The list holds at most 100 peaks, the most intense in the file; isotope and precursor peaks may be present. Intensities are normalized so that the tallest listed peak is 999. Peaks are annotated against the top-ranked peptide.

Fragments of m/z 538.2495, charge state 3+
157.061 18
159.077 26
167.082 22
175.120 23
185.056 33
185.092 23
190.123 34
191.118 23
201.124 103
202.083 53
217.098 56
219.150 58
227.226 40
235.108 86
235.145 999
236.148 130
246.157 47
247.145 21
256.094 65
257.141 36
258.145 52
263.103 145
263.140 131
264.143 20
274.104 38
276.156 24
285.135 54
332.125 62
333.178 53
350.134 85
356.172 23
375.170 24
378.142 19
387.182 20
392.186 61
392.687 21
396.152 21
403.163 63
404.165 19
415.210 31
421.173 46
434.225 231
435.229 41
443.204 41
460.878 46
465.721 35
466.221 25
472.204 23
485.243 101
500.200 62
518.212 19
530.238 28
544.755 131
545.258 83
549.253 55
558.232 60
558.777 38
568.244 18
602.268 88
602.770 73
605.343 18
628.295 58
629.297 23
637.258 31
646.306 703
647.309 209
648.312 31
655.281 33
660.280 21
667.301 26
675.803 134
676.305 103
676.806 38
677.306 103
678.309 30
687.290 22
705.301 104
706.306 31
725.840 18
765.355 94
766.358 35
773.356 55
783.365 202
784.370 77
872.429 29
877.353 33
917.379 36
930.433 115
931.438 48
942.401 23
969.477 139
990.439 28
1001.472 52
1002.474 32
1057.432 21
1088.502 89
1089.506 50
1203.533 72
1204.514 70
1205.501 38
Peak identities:
276.16,y2
333.18,y3
434.23,y4
549.25,y5
646.31,y6
783.37,y7
392.19,y7++
930.43,y8
465.72,y8++
1001.47,y9
1088.50,y10
544.76,y10++
1203.53,y11
602.27,y11++
675.80,y12++
263.14,b2
258.15,y2-H2O
628.30,y6-H2O
765.36,y7-H2O
235.15,a2
159.08,internal SA
219.15,internal VF-CO
235.11,internal FD-CO
247.15,internal VF
256.09,internal DSA-H2O
257.14,internal FH-CO
263.10,internal FD
274.10,internal DSA
285.14,internal FH
332.13,internal FDS-H2O
350.13,internal FDS
356.17,internal AFH
421.17,internal FDSA
443.20,internal SAFH
500.20,internal PDTGE
236.15,a2 isotope
264.14,b2 isotope
392.69,y7++ isotope
435.23,y4 isotope
466.22,y8++ isotope
545.26,y10++ isotope
602.77,y11++ isotope
629.30,y6-H2O isotope
647.31,y6 isotope
648.31,y6 2nd isotope
676.31,y12++ isotope
676.81,y12++ 2nd isotope
766.36,y7-H2O isotope
784.37,y7 isotope
931.44,y8 isotope
1002.47,y9 isotope
1089.51,y10 isotope
Proposed sequence: YVFDSAFHPDTGEK (firm, 99%)
Modifications: none; Error: +3.8 ppm; Bond coverage: 11 of 13; Protein: Sidoreflexin (sfxn1, Q6DC00); Location: 73-86; Taxon: Danio rerio; Stretches of unproven order: Y1-V2, E13-K14

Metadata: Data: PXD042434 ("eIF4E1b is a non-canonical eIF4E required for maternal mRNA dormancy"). The sample material stems from Danio rerio. The protease here was trypsin. Method used for fragmentation: HCD.